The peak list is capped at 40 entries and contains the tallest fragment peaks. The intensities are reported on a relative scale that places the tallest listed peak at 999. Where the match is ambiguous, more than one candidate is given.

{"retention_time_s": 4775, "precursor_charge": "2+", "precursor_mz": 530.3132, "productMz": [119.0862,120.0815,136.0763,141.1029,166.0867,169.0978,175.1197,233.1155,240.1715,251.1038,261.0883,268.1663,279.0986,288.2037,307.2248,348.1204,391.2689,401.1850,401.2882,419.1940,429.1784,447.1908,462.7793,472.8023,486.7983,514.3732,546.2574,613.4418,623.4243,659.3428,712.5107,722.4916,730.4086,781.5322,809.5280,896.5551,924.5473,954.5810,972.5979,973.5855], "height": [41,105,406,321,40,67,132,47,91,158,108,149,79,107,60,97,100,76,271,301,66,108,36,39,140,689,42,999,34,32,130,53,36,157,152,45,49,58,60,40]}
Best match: MEVSVILLR
Reliability: 0.70
Precursor neutral mass: 1058.612 Da
Peak assignments:
175.12 → y1
261.09 → b2
288.20 → y2
307.22 → y5(2+)
391.27 → y7-18(2+)
401.29 → y3
419.19 → a4
429.18 → b4-18
447.19 → b4
514.37 → y4
546.26 → b5
613.44 → y5
659.34 → b6
781.53 → y7-18

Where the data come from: The sample analysed here came from Homo sapiens. Recorded for this sample: material: tracheal aspirate; clinical group: intubated premature infant with lung injury. For digestion, trypsin was used. Spectra from Q Exactive, fragmentation method HCD.